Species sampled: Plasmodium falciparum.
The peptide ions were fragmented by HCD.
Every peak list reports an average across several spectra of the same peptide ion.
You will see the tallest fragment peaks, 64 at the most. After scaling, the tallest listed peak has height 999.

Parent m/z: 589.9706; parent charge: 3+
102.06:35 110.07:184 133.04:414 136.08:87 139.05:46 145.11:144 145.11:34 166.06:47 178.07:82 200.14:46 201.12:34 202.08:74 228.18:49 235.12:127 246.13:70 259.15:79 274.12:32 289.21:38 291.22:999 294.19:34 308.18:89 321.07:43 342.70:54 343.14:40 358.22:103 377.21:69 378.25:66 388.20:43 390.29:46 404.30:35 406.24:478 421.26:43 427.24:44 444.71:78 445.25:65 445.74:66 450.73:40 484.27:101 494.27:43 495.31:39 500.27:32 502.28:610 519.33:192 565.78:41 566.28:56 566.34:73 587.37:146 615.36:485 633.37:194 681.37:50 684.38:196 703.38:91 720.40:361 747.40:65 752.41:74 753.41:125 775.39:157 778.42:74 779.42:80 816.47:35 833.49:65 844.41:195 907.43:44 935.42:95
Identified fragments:
y1+ +K[iTRAQ4plex]: 291.22
y2+ +D: 406.24
y3+ +I: 519.33
y4+ +N: 633.37
y5+ +S: 720.40
y6+ +L: 833.49
b1+ +[iTRAQ4plex]-N: 259.15
b2+ +V: 358.22
b3+ +S: 445.25
b4+ +G: 502.28
b5+ +L: 615.36
b6+ +C[Carbamidomethyl]: 775.39
b7+ +C[Carbamidomethyl]: 935.42
y4-H2O++: 308.18
y5-NH3+: 703.38
y6-NH3+: 816.47
b3-H2O+: 427.24
b4-H2O+: 484.27
a5+: 587.37
a6+: 747.40
a7+: 907.43
int. LS: 201.12
int. SN: 202.08
int. LC[Carbamidomethyl]-CO: 246.13
int. LC[Carbamidomethyl]: 274.12
int. C[Carbamidomethyl]C[Carbamidomethyl]: 321.07
imm C(cam): 133.04
whole tag: 145.11
Match: [iTRAQ4plex]-NVSGLC[Carbamidomethyl]C[Carbamidomethyl]LSNIDK[iTRAQ4plex] (firm, 99%)
PTMs: an iTRAQ 4-plex tag on the N-terminus, carbamidomethylation on C6, carbamidomethylation on C7 and an iTRAQ 4-plex tag on K13 | Elemental formula: C67[13C]6H126N20[15N]2O24S2 | Calculated mass: 1766.8899 Da | Share of listed intensity explained: 68% | Cleavages seen: 12 of 12 | Residues the ladder does not order: none